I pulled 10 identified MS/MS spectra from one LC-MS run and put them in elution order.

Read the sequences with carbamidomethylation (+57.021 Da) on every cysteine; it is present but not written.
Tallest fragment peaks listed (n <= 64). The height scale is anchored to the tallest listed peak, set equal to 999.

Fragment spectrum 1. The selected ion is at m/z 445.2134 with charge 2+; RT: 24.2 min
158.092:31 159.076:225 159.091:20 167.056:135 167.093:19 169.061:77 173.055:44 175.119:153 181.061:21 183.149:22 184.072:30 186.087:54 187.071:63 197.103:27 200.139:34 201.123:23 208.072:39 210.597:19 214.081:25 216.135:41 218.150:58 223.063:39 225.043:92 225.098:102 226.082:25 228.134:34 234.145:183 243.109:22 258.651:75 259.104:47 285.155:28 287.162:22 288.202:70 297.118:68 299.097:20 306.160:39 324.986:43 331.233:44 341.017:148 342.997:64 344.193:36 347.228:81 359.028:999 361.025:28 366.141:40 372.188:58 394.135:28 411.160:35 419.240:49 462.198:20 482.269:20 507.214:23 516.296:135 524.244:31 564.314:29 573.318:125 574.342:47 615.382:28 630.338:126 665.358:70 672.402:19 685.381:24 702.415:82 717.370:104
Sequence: GDSGGPLMR, secure, 99%
Molecular formula: C35H60N12O13S; Precursor neutral mass: 888.412 Da
Explained peaks: 175.119 = y1+, 306.160 = y2+, 419.240 = y3+, 516.296 = y4+, 258.651 = y4++, 573.318 = y5+, 287.162 = y5++, 630.338 = y6+, 717.370 = y7+, 173.055 = b2+, 158.092 = y1-NH3+, 299.097 = b4-H2O+

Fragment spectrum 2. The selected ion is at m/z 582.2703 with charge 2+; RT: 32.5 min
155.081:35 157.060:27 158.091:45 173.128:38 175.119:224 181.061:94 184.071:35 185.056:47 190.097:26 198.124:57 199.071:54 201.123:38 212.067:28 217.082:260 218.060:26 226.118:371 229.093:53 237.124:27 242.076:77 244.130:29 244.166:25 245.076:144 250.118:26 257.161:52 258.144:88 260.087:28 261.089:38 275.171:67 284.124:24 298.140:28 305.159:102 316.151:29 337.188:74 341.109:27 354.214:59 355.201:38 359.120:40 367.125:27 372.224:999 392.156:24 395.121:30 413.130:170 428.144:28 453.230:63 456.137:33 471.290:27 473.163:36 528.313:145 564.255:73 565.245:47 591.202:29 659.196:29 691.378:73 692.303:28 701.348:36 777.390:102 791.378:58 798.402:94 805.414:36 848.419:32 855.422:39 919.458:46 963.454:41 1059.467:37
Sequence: DENNYGVPQK, secure, 99%
Molecular formula: C49H74N14O19; Precursor neutral mass: 1162.526 Da
Explained peaks: 275.171 = y2+, 372.224 = y3+, 471.290 = y4+, 528.313 = y5+, 691.378 = y6+, 805.414 = y7+, 919.458 = y8+, 245.076 = b2+, 359.120 = b3+, 473.163 = b4+, 257.161 = y2-H2O+, 258.144 = y2-NH3+, 354.214 = y3-H2O+, 355.201 = y3-NH3+, 341.109 = b3-H2O+, 456.137 = b4-NH3+, 217.082 = a2+, 198.124 = int PQ-CO, 226.118 = int PQ, 229.093 = int NN, 392.156 = int NNY

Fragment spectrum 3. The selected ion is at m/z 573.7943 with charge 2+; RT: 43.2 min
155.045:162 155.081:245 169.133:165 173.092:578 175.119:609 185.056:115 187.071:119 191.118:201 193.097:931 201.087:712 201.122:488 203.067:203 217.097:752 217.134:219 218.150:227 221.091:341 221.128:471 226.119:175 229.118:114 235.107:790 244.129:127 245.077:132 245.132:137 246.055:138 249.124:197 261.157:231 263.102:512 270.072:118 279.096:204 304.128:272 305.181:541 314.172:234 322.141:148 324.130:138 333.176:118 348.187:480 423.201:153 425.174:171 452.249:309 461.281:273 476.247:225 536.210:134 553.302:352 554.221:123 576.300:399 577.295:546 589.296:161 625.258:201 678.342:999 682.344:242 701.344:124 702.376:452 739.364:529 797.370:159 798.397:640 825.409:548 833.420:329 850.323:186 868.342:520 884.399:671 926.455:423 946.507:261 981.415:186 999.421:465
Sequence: AELMLQQADK, probable, 90%
Molecular formula: C48H83N13O17S; Precursor neutral mass: 1145.574 Da
Explained peaks: 333.176 = y3+, 589.296 = y5+, 702.376 = y6+, 833.420 = y7+, 946.507 = y8+, 201.087 = b2+, 314.172 = b3+, 244.129 = y2-H2O+, 173.092 = a2+

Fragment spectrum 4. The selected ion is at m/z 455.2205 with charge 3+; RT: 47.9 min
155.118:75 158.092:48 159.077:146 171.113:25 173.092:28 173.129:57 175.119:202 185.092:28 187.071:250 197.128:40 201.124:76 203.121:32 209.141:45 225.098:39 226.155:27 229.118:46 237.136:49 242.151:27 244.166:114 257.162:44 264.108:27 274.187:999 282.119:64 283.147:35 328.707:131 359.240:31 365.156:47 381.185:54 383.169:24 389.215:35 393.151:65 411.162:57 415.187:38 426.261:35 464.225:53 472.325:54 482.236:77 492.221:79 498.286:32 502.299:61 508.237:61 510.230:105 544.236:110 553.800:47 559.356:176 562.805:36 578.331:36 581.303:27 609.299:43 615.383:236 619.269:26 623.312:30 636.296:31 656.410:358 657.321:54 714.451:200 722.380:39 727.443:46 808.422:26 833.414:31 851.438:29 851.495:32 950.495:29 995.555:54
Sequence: REEELAQAMMR, probable, 90%
Molecular formula: C54H94N18O19S2; Precursor neutral mass: 1362.640 Da
Explained peaks: 175.119 = y1+, 508.237 = y4+, 636.296 = y5+, 544.236 = b4+, 657.321 = b5+, 464.225 = b8++, 158.092 = y1-NH3+, 619.269 = y5-NH3+, 264.108 = b4-NH3++

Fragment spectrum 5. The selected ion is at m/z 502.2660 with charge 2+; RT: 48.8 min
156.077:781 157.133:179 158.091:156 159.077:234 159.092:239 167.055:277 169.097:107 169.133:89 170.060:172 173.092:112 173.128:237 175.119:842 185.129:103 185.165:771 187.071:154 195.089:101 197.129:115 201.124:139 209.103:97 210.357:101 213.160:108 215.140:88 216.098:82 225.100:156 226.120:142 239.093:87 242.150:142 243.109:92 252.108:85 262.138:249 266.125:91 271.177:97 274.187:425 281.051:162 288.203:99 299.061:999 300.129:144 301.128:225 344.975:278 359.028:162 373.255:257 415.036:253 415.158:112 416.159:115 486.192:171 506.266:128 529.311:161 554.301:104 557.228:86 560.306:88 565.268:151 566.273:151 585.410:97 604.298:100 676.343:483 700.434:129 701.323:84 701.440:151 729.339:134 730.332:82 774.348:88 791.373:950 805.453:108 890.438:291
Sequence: IVDGMDVVR, secure, 99%
Molecular formula: C42H74N12O14S; Precursor neutral mass: 1002.517 Da
Explained peaks: 175.119 = y1+, 274.187 = y2+, 373.255 = y3+, 676.343 = y6+, 791.373 = y7+, 890.438 = y8+, 213.160 = b2+, 158.091 = y1-NH3+, 774.348 = y7-NH3+, 185.165 = a2+

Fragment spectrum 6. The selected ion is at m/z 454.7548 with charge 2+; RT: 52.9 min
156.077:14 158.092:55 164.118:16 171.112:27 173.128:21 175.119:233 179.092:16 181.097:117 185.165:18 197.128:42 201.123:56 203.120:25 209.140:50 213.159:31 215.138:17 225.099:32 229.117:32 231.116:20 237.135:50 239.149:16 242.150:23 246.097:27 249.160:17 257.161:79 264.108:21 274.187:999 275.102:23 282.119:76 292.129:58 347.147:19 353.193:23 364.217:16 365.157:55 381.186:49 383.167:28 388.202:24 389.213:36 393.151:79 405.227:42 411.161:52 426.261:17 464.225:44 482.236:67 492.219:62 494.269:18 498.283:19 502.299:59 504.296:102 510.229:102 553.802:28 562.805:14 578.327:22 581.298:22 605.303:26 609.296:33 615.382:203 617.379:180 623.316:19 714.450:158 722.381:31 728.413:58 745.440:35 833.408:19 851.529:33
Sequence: YQIVMVR, secure, 99%
Molecular formula: C41H69N11O10S; Precursor neutral mass: 907.495 Da
Explained peaks: 175.119 = y1+, 274.187 = y2+, 405.227 = y3+, 504.296 = y4+, 617.379 = y5+, 745.440 = y6+, 292.129 = b2+, 158.092 = y1-NH3+, 257.161 = y2-NH3+, 388.202 = y3-NH3+, 728.413 = y6-NH3+, 275.102 = b2-NH3+, 185.165 = int IV-CO, 203.120 = int VM-CO, 213.159 = int IV, 231.116 = int VM, 242.150 = int QI

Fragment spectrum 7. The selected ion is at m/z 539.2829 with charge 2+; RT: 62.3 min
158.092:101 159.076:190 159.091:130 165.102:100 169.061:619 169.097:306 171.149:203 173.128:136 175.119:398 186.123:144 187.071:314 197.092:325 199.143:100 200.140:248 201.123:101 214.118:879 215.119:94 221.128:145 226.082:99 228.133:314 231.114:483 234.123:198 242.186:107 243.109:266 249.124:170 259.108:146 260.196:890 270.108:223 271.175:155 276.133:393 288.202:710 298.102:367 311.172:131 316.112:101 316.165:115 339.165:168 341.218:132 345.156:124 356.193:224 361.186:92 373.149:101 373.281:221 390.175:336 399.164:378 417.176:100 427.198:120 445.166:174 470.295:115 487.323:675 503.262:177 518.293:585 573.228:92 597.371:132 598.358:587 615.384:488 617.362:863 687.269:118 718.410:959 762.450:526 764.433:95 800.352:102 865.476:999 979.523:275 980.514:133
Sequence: EGEFQNILK, secure, 99%
Molecular formula: C48H76N12O16; Precursor neutral mass: 1076.551 Da
Explained peaks: 260.196 = y2+, 373.281 = y3+, 487.323 = y4+, 615.384 = y5+, 762.450 = y6+, 187.071 = b2+, 316.112 = b3+, 242.186 = y2-H2O+, 470.295 = y4-NH3+, 598.358 = y5-NH3+, 169.061 = b2-H2O+, 298.102 = b3-H2O+, 445.166 = b4-H2O+, 573.228 = b5-H2O+, 687.269 = b6-H2O+, 800.352 = b7-H2O+, 159.076 = a2+, 341.218 = int NIL, 356.193 = int QNI, 390.175 = int FQN, 503.262 = int FQNI

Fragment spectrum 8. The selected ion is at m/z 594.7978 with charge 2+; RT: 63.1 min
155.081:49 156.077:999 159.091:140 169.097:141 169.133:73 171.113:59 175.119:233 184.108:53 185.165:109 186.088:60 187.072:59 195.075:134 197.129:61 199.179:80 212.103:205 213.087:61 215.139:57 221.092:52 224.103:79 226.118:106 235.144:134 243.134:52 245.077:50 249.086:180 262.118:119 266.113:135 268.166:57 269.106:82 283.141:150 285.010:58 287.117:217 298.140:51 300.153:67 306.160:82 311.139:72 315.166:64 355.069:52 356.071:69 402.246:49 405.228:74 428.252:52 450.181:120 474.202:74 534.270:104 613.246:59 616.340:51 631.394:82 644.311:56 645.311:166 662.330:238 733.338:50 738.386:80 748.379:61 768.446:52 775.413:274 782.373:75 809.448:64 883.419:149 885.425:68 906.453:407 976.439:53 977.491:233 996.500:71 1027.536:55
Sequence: NPAMLQEVMR, secure, 99%
Molecular formula: C49H85N15O15S2; Precursor neutral mass: 1187.581 Da
Explained peaks: 175.119 = y1+, 306.160 = y2+, 405.228 = y3+, 534.270 = y4+, 662.330 = y5+, 775.413 = y6+, 906.453 = y7+, 977.491 = y8+, 212.103 = b2+, 283.141 = b3+, 195.075 = b2-NH3+, 266.113 = b3-NH3+, 184.108 = a2+

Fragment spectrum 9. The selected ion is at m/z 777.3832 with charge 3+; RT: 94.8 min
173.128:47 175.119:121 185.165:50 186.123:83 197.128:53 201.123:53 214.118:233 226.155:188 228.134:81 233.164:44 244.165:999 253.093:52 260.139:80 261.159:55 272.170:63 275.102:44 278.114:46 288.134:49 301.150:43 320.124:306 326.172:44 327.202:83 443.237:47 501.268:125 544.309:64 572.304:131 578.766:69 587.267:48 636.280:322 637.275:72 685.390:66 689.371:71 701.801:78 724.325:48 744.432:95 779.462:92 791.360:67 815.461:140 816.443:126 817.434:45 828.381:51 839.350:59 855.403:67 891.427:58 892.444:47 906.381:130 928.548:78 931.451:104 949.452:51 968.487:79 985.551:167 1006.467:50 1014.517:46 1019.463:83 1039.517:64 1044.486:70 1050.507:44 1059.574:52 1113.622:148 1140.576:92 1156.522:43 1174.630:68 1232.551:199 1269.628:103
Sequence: DGFIDKDDLHDMLASLGKDPK, secure, 99%
Molecular formula: C101H160N26O35S; Precursor neutral mass: 2329.128 Da
Explained peaks: 244.165 = y2+, 544.309 = y5+, 744.432 = y7+, 815.461 = y8+, 928.548 = y9+, 1059.574 = y10+, 1174.630 = y11+, 320.124 = b3+, 791.360 = b7+, 906.381 = b8+, 1019.463 = b9+, 1156.522 = b10+, 578.766 = b10++, 636.280 = b11++, 701.801 = b12++, 226.155 = y2-H2O+, 828.381 = b15-H2O++, 173.128 = int SL-CO, 186.123 = int GK, 201.123 = int SL, 233.164 = int FI-CO, 253.093 = int HD, 261.159 = int FI, 301.150 = int GKD

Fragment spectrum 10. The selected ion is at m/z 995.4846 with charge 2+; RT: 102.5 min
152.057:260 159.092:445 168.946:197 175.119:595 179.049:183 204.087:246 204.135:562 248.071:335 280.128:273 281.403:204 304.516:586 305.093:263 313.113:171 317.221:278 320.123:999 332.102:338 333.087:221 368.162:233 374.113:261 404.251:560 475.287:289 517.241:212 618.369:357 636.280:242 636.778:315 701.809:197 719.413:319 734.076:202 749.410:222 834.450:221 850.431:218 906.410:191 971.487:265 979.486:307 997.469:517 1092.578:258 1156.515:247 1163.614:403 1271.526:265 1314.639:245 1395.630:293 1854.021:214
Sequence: DGFIDKDDLHDMLASLGK, secure, 99%
Molecular formula: C86H136N22O30S; Precursor neutral mass: 1988.955 Da
Explained peaks: 204.135 = y2+, 317.221 = y3+, 404.251 = y4+, 475.287 = y5+, 719.413 = y7+, 834.450 = y8+, 971.487 = y9+, 1314.639 = y12+, 320.123 = b3+, 1156.515 = b10+, 636.280 = b11++, 701.809 = b12++, 636.778 = b11++ 13C

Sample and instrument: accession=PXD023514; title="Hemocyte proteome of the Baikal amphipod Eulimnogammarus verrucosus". Recorded for this sample: organism: Eulimnogammarus verrucosus; material: hemocytes. Digestion of the proteins employed trypsin. Data acquired on Q Exactive.